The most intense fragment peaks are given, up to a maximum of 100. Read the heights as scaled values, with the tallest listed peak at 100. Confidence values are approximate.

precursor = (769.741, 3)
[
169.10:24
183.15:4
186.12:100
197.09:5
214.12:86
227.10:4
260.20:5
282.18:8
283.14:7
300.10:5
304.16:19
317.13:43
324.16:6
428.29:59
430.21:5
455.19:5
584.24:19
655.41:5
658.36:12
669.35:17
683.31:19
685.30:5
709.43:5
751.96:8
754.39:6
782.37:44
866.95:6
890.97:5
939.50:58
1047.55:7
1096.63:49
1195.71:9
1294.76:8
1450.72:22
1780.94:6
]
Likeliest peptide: NVCLPPEMEVVPTKDQVPALK
Match probability: 0.99
Chemical formula: C102H171N25O31S2
Calculated monoisotopic mass: 2306.2014 Da
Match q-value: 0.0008
Neutral mass: 2306.201 Da
Assigned peaks:
mz,ion
260.20,y2
428.29,y4
655.41,y6
1096.63,y10
1195.71,y11
1294.76,y12
1780.94,y16
939.50,y17 2+
1047.55,y19 2+
214.12,b2
317.13,b3
430.21,b4
197.09,b2-NH3
300.10,b3-NH3
186.12,a2
169.10,int. PA
227.10,int. PE
282.18,int. PAL
324.16,int. PPE
455.19,int. PPEM
584.24,int. PPEME
669.35,int. PTKDQV
683.31,int. PPEMEV

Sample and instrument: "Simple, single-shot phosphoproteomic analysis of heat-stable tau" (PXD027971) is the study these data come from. Organisms in this study: Macaca mulatta and Rattus norvegicus. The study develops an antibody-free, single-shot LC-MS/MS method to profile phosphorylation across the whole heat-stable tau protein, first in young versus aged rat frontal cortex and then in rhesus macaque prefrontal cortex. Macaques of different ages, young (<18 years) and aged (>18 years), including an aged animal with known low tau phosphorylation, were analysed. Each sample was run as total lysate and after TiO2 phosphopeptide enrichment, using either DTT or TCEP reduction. The sample: material: dorsolateral prefrontal cortex; time: 19.5 years of age; age group: aged, low tau phosphorylation; extract: heat-stable fraction, total lysate (unenriched). Digested with trypsin. The peptides were measured on Q Exactive.